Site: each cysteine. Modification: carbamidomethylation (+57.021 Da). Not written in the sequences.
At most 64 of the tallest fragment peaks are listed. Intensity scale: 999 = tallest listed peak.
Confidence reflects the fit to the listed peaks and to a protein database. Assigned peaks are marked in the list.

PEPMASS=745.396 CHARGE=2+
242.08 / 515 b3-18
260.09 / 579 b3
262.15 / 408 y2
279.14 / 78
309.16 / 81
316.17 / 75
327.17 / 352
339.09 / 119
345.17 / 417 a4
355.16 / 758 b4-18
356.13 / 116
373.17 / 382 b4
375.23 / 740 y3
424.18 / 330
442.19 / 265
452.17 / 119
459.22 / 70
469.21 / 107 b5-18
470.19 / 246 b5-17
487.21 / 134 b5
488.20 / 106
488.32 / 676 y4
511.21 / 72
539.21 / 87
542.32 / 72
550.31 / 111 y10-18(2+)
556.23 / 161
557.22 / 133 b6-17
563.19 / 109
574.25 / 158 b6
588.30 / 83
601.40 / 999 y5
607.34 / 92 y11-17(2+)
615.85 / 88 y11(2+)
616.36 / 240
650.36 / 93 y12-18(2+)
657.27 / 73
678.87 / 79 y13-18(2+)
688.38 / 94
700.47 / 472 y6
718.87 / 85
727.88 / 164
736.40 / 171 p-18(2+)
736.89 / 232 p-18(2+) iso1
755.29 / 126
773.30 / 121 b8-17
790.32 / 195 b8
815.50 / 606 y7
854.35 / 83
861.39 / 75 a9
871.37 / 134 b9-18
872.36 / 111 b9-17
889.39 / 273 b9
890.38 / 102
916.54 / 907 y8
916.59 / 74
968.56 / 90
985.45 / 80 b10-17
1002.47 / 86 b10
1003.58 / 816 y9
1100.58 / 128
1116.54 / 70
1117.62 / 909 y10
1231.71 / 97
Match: N(deam)GSINSTDVLLLSR - 0.99
Modified residues: deamidation on N1
Calculated monoisotopic mass: 1488.7784 Da
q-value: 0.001
Source protein: Beta-xylanase (Cthe_0912, A3DDW7)
Organism: Acetivibrio thermocellus
Observed mass: 1488.777 Da

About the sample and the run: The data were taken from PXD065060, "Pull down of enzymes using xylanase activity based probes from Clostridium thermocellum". The sample originates from Acetivibrio thermocellus DSM 2360. Sample details: strain: DSM 2360; material: secretome; medium: MTC medium with cellobiose. Protein cleavage by trypsin. The peptides were measured on timsTOF HT.